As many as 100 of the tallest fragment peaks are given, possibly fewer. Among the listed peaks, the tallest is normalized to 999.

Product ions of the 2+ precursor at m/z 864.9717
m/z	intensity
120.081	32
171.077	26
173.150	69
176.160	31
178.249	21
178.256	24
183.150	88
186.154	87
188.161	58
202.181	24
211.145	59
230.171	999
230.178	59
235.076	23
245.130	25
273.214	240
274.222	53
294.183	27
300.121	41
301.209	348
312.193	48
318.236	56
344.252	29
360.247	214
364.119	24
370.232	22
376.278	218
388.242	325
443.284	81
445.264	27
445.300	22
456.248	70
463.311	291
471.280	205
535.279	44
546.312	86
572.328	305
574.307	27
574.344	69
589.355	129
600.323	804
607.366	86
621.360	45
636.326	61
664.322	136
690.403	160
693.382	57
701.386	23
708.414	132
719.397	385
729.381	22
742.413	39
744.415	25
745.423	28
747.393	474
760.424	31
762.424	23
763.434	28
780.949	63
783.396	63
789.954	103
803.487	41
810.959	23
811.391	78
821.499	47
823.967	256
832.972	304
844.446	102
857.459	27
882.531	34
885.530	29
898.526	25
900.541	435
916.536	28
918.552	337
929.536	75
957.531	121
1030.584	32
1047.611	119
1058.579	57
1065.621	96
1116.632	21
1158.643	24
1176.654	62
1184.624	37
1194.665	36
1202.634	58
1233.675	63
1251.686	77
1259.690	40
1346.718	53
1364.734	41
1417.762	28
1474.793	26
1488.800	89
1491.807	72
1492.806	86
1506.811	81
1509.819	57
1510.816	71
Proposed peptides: unidentified
Precursor neutral mass: 1727.929 Da

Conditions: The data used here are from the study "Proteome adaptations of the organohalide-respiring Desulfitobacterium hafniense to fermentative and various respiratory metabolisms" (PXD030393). Species of origin: Desulfitobacterium hafniense DCB-2. Protease used: trypsin. Which instrument and fragmentation? Orbitrap Fusion Lumos and HCD.